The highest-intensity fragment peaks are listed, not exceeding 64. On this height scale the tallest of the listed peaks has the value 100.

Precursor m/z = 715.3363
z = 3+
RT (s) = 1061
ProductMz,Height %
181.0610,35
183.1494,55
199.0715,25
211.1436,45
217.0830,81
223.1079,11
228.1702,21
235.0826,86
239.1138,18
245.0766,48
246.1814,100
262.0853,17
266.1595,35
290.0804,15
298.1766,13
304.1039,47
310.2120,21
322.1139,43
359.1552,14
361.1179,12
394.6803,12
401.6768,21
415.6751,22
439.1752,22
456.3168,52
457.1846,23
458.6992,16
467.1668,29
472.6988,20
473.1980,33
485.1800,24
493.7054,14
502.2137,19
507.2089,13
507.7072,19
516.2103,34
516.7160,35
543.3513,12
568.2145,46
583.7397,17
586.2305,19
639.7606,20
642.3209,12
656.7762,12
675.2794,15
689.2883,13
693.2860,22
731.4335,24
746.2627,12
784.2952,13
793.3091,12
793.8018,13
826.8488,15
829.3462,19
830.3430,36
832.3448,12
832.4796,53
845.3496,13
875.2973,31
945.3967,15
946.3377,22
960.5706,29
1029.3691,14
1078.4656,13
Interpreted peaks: 246.1814: y2 +VK, 456.3168: y4 +PI, 543.3513: y5 +S, 731.4335: y7 +ST, 832.4796: y8 +T, 960.5706: y9 +K, 235.0826: b2 +HN[Ammonia-loss], 322.1139: b3 +S, 485.1800: b4 +Y, 586.2305: b5 +T, 746.2627: b6 +C[Carbamidomethyl], 875.2973: b7 +E, 946.3377: b8 +A, 656.7762: b11^2 +THK, 228.1702: y2-H2O, 304.1039: b3-H2O, 467.1668: b4-H2O, 568.2145: b5-H2O, 1029.3691: b9-H2O, 457.1846: a4, 298.1766: SPI internal, 310.2120: PIV internal, 361.1179: C[Carbamidomethyl]EA internal
ID: HN[Ammonia-loss]SYTC[Carbamidomethyl]EATHKTSTSPIVK
How sure: 75%
Alternative assignments: something unlisted [25%]
Observed mass: 2142.987 Da

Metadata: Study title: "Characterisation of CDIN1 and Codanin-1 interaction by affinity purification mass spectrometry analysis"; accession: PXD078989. Source organism: Homo sapiens. Enzymatic digestion was performed using trypsin. Instrument = Q Exactive; fragmentation = HCD.